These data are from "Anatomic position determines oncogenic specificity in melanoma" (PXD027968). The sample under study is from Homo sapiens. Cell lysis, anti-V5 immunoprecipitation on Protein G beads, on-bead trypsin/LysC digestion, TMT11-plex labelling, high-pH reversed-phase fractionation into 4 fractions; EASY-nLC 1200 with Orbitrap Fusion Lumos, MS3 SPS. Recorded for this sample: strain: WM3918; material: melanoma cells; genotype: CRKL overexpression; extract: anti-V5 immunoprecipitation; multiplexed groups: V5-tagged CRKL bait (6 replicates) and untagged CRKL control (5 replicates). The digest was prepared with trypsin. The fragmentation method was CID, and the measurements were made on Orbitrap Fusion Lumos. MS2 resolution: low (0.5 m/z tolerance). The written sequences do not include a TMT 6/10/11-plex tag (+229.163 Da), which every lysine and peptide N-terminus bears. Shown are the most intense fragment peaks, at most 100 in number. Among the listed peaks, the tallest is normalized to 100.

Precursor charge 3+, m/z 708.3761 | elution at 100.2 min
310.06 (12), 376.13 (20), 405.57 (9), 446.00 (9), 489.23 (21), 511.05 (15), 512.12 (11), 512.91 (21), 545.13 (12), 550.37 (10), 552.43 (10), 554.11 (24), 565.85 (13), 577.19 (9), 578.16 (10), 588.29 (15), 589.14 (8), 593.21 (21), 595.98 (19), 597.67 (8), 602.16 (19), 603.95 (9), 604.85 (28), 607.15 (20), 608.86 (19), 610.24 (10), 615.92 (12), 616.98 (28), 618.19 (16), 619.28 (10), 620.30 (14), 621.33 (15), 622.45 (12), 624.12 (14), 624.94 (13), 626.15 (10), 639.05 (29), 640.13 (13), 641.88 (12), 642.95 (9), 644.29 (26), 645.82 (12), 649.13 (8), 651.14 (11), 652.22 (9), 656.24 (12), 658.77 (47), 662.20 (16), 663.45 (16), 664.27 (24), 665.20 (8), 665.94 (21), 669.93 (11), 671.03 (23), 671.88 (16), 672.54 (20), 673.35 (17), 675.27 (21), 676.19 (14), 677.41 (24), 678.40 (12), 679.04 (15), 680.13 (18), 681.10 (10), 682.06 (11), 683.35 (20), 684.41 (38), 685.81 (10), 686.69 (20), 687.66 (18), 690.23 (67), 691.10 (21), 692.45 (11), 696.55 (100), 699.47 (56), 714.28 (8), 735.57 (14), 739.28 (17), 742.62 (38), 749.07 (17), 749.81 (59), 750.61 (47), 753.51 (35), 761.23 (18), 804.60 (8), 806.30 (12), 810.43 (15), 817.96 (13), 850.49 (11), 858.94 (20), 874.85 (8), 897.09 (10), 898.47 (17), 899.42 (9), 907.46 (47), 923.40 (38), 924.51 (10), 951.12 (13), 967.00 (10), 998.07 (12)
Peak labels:
ion	m/z
y3+	310.06
b11++	671.03
y7+	696.55
b6+	810.43
b16++	907.46
b7+	923.40
b7+ 13C	924.51
b17++	951.12
Top hit: AVSPLLLTTTNSSEGLSM(ox)G
Confidence in the match: weak, 50%